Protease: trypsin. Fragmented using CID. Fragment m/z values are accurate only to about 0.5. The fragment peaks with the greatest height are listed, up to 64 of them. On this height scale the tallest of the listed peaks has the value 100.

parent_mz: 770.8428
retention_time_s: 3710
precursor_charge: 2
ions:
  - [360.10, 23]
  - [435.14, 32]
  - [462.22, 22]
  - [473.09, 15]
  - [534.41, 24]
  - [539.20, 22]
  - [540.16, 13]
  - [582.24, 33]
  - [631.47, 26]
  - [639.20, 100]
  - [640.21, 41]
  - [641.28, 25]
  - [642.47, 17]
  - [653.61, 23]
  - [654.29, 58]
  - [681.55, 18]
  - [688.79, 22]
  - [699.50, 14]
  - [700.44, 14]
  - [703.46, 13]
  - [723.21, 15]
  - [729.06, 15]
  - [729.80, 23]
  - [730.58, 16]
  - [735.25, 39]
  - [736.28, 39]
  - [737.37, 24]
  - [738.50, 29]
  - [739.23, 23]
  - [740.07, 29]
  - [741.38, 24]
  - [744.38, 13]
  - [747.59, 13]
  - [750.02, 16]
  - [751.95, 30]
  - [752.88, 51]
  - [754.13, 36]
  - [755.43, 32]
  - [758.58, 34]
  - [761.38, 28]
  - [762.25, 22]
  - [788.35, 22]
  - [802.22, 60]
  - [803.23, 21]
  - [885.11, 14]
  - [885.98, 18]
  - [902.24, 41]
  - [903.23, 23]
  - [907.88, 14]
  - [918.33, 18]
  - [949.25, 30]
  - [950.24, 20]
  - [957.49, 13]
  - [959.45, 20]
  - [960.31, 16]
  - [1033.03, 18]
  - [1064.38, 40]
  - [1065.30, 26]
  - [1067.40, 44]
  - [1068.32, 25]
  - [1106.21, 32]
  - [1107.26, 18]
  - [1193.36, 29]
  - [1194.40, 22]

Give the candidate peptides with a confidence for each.
1. AYLEDFYGFC[Carbamidomethyl]QK [firm]

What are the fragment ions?
| m/z | ion |
|---|---|
| 435.14 | y3 |
| 582.24 | y4 |
| 639.20 | y5 |
| 640.21 | y5 isotope |
| 735.25 | y11(2+) |
| 739.23 | b6 |
| 802.22 | y6 |
| 803.23 | y6 isotope |
| 902.24 | b7 |
| 903.23 | b7 isotope |
| 949.25 | y7 |
| 950.24 | y7 isotope |
| 1064.38 | y8 |
| 1065.30 | y8 isotope |
| 1106.21 | b9 |
| 1107.26 | b9 isotope |
| 1193.36 | y9 |
| 1194.40 | y9 isotope |

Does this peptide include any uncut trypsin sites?
None present.